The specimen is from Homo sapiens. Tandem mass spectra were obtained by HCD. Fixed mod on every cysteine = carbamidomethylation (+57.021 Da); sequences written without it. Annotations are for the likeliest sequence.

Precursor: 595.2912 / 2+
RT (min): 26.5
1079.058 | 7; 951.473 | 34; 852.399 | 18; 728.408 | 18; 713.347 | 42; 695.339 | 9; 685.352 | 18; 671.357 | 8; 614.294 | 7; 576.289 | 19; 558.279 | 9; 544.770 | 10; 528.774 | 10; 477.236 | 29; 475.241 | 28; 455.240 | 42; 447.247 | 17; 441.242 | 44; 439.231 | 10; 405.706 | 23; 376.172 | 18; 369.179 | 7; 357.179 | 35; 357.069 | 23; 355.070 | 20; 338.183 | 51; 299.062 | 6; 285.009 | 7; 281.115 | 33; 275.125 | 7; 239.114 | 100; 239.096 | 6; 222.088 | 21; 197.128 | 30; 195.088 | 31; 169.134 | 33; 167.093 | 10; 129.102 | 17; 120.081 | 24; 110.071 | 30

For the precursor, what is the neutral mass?
The expression (m/z − 1.00728) × 2 evaluates to 1188.568 Da.

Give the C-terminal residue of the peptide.
Aspartate (D)

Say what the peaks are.
281.12 y2+ | 477.24 y4+ | 614.29 y5+ | 852.40 y7+ | 951.47 y8+ | 544.77 y9++ | 239.11 b2+ | 338.18 b3+ | 439.23 b4+ | 576.29 b5+ | 713.35 b6+ | 357.18 b6++ | 405.71 b7++ | 455.24 b8++ | 528.77 b9++ | 558.28 b5-H2O+ | 695.34 b6-H2O+ | 685.35 a6+ | 169.13 int(PV-CO) | 197.13 int(PV) | 275.13 int(HH) | 376.17 int(THH) | 475.24 int(HVTH) | 110.07 H immonium | 120.08 F immonium

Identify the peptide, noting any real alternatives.
THVTHHPVFD
Match confidence: confident

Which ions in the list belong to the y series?
y2, y4, y5, y7, y8 and y9.

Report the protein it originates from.
HLA class I histocompatibility antigen, alpha chain G (HLA-G, P17693), residues 211 to 220.

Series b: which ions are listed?
b2, b3, b4, b5, b6, b7, b8 and b9.